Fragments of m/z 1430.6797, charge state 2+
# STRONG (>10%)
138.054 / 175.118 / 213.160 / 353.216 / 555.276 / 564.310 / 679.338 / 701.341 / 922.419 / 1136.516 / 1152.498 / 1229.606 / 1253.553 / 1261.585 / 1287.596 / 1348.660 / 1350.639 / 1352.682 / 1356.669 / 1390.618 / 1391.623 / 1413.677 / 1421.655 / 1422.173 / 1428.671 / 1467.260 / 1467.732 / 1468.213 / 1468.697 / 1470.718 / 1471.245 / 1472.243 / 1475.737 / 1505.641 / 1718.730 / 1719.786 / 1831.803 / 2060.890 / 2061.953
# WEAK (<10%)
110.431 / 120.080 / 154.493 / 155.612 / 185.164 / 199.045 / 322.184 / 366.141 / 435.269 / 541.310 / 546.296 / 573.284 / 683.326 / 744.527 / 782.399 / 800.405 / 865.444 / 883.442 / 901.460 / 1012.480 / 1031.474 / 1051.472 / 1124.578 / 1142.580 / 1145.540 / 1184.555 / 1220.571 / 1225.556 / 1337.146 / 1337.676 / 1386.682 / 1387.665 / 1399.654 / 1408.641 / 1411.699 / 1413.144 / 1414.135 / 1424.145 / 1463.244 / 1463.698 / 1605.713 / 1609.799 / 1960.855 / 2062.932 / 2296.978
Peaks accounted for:
* 175.118 = y1 +R
* 322.184 = y2 +F
* 435.269 = y3 +L
* 564.310 = y4 +E
* 679.338 = y5 +D
* 922.419 = y7 +NE
* 1051.472 = y8 +E
* 1152.498 = y9 +T
* 1253.553 = y10 +T
* 1390.618 = y11 +H
* 1505.641 = y12 +D
* 1718.730 = y14 +NV
* 1831.803 = y15 +L
* 1229.606 = y21++
* 573.284 = b6
* 701.341 = b7 +Q
* 800.405 = b8 +V
* 901.460 = b9 +T
* 1142.580 = b11 +QL
* 1470.718 = b14 +NVD
* 546.296 = y4-H2O
* 1220.571 = y21-H2O++
* 555.276 = b6-H2O
* 683.326 = b7-H2O
* 782.399 = b8-H2O
* 883.442 = b9-H2O
* 1012.480 = b10-NH3
* 1124.578 = b11-H2O
* 1337.676 = b13-H2O
* 1261.585 = b23-NH3++
* 1421.655 = precursor-H2O++
* 1422.173 = precursor-NH3++
* 120.080 = immonium F
* 1391.623 = y11 M+1
Rank 1: STVDGLQVTQLNVDHTTENEDELFR
Confidence: 0.99
Explained intensity: 50%; Backbone bonds with an ion: 18 of 24; Species: Homo sapiens; Precursor neutral mass: 2859.345 Da

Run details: Source organism: Homo sapiens. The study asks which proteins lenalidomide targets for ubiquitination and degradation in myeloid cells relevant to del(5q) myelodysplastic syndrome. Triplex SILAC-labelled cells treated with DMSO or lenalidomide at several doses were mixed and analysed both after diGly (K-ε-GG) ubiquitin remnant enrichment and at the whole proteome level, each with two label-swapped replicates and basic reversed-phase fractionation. Sample conditions: extract: whole proteome; method: triplex SILAC (light/medium/heavy), basic reversed-phase fractionation, Q Exactive; silac mix: light lenalidomide 1 uM, medium lenalidomide 10 uM, heavy DMSO; fraction: 20. Proteolytic enzyme: trypsin. Fragmentation = HCD.